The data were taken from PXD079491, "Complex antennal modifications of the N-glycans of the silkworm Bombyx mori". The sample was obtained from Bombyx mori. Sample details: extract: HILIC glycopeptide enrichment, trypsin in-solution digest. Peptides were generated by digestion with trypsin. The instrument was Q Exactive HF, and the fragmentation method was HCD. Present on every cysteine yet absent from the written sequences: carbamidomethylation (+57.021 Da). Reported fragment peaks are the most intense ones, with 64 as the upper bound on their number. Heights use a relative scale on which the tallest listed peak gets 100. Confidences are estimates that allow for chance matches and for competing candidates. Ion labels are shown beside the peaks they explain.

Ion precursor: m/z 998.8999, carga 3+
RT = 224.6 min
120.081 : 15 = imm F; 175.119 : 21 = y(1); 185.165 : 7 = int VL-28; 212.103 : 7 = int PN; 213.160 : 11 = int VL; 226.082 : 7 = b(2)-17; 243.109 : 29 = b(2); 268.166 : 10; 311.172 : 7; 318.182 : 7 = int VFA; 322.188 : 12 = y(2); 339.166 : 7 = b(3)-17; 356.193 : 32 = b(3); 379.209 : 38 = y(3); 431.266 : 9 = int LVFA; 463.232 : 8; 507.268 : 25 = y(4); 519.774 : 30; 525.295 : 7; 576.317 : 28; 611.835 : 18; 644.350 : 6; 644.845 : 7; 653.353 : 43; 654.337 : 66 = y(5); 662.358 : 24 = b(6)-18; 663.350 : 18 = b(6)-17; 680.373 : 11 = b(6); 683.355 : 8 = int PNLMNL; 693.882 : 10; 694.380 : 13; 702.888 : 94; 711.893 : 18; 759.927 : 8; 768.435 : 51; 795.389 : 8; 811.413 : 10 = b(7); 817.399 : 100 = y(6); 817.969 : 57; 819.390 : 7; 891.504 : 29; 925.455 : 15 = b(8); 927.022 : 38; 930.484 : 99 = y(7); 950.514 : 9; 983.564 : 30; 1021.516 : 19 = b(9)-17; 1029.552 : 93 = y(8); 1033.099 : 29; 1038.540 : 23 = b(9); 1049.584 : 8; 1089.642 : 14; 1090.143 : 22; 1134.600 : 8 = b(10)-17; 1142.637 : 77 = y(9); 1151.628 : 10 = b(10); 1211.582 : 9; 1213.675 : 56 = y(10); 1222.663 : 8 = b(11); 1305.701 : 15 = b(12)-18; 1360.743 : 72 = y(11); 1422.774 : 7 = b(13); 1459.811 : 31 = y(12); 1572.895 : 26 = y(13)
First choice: QNLPNLMNLLATVLVFAIVIYFQGFR
Estimated confidence: near certain
Mods: none
Formula: C143H224N34O34S
Calculated monoisotopic mass: 2993.6565 Da
Precursor error: +7.1 ppm
Share of listed intensity explained: 62%
Protein: Transport protein Sec61 alpha subunit (733068, Q19AA9)
Species: Bombyx mori
Measured neutral mass: 2993.678 Da